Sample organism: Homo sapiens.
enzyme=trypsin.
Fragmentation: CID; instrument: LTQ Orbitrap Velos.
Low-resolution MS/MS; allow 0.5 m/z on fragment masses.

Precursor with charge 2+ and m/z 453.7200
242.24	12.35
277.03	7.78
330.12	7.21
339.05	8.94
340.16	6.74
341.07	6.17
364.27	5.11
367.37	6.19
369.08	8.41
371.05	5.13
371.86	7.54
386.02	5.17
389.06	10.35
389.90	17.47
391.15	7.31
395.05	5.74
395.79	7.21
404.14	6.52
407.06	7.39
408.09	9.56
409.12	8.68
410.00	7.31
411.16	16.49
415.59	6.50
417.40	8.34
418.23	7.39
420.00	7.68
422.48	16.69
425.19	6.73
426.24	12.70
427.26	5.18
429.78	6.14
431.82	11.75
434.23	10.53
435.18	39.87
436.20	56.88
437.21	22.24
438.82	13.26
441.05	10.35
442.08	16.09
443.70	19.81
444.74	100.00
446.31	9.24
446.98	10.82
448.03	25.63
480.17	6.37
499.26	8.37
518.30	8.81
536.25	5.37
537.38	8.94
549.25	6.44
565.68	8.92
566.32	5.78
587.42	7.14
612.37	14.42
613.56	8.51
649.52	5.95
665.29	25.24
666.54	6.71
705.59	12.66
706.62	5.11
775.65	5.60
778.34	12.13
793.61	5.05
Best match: QLEM(ox)QNK
Conf.: fairly high
Not ruled out: none in contention
Calculated monoisotopic mass: 905.4277 Da | Mass error: -2.4 ppm | Bonds covered: 4 of 6 | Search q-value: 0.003 | Source protein: Kinesin-like protein KIF23 (KIF23, Q02241) | Measured neutral mass: 905.425 Da
Ions assigned:
mz,ion
389.06,y3
536.25,y4
665.29,y5
778.34,y6
389.90,y6^2
242.24,b2
518.30,b4
444.74,precursor-18^2